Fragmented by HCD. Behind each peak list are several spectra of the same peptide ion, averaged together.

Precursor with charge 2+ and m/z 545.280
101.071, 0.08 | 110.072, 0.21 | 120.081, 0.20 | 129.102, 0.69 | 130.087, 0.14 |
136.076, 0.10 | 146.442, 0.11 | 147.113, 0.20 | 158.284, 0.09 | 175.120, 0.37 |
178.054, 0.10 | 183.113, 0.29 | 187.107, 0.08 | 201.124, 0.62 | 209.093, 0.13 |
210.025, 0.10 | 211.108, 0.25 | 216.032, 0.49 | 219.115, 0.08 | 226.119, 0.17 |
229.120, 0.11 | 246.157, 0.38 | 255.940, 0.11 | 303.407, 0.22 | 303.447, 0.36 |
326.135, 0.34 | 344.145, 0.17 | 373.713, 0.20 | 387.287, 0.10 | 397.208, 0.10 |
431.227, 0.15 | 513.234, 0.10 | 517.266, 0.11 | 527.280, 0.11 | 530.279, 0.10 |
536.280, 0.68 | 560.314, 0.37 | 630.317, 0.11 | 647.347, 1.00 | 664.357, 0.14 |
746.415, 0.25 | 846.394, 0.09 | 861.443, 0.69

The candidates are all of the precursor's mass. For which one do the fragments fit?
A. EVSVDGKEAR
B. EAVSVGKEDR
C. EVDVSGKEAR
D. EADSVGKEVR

C, namely EVDVSGKEAR.

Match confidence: 0.99
Fragment matches:
- 175.12: y1+
- 246.16: y2+
- 560.31: y5+
- 647.35: y6+
- 746.42: y7+
- 373.71: y7++
- 861.44: y8+
- 431.23: y8++
- 229.12: b2+
- 344.15: b3+
- 630.32: y6-NH3+
- 211.11: b2-H2O+
- 326.14: b3-H2O+
- 201.12: a2+
- 536.28: precursor-H2O++
- 187.11: internal VS